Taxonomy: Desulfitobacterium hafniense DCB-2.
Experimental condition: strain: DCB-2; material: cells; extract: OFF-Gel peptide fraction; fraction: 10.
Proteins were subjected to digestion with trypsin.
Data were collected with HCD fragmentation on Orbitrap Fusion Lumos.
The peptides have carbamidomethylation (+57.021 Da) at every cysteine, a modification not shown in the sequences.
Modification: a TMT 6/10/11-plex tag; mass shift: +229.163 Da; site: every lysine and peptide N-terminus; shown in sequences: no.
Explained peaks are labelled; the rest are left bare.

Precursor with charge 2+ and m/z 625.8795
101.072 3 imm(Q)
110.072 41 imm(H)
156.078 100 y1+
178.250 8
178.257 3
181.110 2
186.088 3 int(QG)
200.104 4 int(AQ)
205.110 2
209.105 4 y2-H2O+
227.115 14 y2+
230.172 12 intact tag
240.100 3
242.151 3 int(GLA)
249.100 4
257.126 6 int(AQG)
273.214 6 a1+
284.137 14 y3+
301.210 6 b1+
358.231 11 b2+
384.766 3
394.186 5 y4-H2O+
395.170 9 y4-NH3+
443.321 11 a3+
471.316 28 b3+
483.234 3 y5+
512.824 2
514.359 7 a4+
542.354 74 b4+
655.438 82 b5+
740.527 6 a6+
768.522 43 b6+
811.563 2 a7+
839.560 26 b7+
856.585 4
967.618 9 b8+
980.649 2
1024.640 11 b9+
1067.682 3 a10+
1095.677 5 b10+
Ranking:
1) AGLALLAQGAH - 0.99
Molecular formula: C53[13C]4H96N15[15N]O15
Monoisotopic mass: 1249.7346 Da
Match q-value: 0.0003
From protein: Uroporphyrinogen decarboxylase (URO-D) (Dhaf_0196, B8FZI1)
Location: 180-190
Protein's organism: Desulfitobacterium hafniense
Order taken from the database: none